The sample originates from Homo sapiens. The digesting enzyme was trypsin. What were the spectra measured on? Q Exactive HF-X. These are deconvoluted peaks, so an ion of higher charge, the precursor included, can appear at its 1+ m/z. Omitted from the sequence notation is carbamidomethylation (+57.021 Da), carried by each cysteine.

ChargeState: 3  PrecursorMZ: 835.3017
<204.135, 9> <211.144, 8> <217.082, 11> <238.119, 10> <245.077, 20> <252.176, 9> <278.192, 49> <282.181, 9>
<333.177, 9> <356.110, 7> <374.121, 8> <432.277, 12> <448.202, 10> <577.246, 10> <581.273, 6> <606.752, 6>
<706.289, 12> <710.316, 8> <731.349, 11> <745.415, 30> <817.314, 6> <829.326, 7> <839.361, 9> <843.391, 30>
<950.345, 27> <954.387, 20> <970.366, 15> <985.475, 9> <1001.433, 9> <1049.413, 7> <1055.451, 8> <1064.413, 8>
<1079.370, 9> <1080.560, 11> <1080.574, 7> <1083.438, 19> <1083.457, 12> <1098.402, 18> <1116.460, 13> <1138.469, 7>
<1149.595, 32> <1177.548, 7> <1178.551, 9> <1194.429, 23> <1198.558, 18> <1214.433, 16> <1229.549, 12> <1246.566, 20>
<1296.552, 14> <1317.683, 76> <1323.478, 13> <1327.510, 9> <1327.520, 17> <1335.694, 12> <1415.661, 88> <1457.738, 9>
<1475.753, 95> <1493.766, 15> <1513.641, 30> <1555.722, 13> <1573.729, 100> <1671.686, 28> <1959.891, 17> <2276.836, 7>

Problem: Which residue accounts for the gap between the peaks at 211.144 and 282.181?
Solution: Subtraction gives 71.037, which matches the residue mass of alanine (A) (71.037).

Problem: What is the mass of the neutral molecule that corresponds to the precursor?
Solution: 2502.883 Da; that is (m/z − 1.00728) times 3.

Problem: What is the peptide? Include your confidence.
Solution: LPALS[Phospho]HS[Phospho]EGEEDEDEEEDEGK
Assignment confidence: 99%
Could also be: none

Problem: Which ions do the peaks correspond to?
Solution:
1194.429  y10
1098.402  y19-98^2
1327.520  b12-98
1323.478  y11
1083.457  b10-98
706.289  y6
448.202  y4
577.246  y5
204.135  y2
282.181  b3
333.177  y3
211.144  b2
606.752  b11-98^2
817.314  y7-18

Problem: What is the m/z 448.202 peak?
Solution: The peak at m/z 448.202 belongs to y4, i.e. the last 4 residues (DEGK), charge 1+.

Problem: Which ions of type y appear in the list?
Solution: y2, y3, y4, y5, y6, y10 and y11.

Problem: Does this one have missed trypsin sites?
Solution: Zero missed sites.

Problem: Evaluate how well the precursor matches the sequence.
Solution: The deviation from the calculated m/z of 835.3018 is -0.2 ppm.